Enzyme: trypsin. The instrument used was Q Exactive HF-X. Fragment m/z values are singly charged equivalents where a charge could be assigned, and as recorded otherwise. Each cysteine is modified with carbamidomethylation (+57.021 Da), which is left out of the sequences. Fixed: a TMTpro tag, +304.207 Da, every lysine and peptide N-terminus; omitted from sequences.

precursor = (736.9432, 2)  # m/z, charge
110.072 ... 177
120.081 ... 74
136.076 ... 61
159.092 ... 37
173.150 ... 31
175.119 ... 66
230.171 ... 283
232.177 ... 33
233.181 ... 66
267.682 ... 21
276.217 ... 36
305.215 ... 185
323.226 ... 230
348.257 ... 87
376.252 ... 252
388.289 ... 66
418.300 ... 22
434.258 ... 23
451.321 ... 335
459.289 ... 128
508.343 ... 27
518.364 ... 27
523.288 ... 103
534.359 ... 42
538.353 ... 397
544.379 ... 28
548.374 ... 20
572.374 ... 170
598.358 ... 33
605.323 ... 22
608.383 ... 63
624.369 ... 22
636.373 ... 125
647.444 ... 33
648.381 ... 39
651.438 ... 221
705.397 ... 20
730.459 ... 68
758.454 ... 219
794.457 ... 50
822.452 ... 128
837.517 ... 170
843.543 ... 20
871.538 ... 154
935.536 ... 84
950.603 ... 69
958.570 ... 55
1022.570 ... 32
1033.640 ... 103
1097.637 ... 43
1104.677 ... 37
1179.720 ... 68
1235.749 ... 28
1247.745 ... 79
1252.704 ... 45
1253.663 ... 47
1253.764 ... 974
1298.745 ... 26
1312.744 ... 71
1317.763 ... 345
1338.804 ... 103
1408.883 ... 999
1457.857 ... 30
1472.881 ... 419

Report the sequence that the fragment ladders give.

The precursor m/z of 736.9432 at charge 2+ translates to a neutral mass of 1471.872 Da.

From a start of water plus a proton (19.018), the y ions read from the C-terminal end:
y1 451.321: +432.303 = K(+304.21)
y2 538.353: +87.032 = S
y3 651.438: +113.085 = L/I
y4 837.517: +186.079 = W
y5 950.603: +113.086 = L/I
y6 1097.637: +147.034 = M(+15.99)
From the final y ion to the whole peptide (MH+): 375.24 = A with the terminal +304.21

b ions in order from the N-terminus, measured from a proton (1.007):
b1 376.252: +375.245 = A with the terminal +304.21
b2 523.288: +147.036 = M(+15.99)
b3 636.373: +113.085 = L/I
b4 822.452: +186.079 = W
b5 935.536: +113.084 = L/I
b6 1022.570: +87.034 = S
MH+ minus water minus the last b ion: 432.30 = K(+304.21)

The matched peptide reads AM(ox)LWISK and has a calculated mass of 1471.872 Da. Note that the steps do not separate L from I.

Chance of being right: 0.99
Peaks accounted for: 159.09 = immonium W, 305.22 = intact tag, 348.26 = a1, 376.25 = b1, 451.32 = y1, 459.29 = b2-CH4SO, 523.29 = b2, 538.35 = y2, 572.37 = b3-CH4SO, 608.38 = a3, 636.37 = b3, 651.44 = y3, 758.45 = b4-CH4SO, 794.46 = a4, 822.45 = b4, 837.52 = y4, 871.54 = b5-CH4SO, 935.54 = b5, 950.60 = y5, 958.57 = b6-CH4SO, 1022.57 = b6, 1033.64 = y6-CH4SO, 1097.64 = y6, 1472.88 = prec